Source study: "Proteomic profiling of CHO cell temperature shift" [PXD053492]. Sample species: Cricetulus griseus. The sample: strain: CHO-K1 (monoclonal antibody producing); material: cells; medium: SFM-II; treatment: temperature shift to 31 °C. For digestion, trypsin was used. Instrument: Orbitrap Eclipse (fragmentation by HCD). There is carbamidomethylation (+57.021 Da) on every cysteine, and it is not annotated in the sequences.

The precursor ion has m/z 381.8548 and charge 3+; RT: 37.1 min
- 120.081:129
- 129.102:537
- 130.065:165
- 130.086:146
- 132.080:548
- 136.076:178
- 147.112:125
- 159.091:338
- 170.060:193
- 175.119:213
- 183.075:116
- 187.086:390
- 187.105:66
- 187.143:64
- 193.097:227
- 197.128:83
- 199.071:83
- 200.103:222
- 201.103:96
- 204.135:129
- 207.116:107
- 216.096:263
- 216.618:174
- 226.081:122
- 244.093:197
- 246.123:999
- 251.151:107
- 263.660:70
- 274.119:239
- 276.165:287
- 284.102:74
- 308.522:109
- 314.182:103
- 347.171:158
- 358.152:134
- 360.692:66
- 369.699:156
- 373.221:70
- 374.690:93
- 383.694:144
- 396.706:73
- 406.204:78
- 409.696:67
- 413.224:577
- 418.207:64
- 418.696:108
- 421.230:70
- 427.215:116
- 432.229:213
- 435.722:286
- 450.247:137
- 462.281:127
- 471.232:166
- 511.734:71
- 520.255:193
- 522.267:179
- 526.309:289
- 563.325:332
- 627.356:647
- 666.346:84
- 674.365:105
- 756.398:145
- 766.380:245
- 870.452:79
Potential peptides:
1) SWNETLHTR - 99%
Theoretical neutral mass: 1142.5469 Da; Error: -3.8 ppm; Intensity explained: 40%; Bond coverage: 7 of 8; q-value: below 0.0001; Source protein: ATP synthase peripheral stalk subunit d, mitochondrial (Atp5pd, G3GTF9); Protein positions: 33-41; Species: Cricetulus griseus; Residues whose order the peaks leave open: S1-W2
Fragment annotation: Imm-W 159.091; y1 175.119; y3²⁺ 207.116; a2 246.123; y4²⁺ 263.660; b2 274.119; y2 276.165; y5²⁺ 314.182; y6-H2O²⁺ 369.699; y3 413.224; y7-NH3²⁺ 427.215; y7²⁺ 435.722; y8-NH3²⁺ 520.255; y4 526.309; y5 627.356; y6 756.398; y7 870.452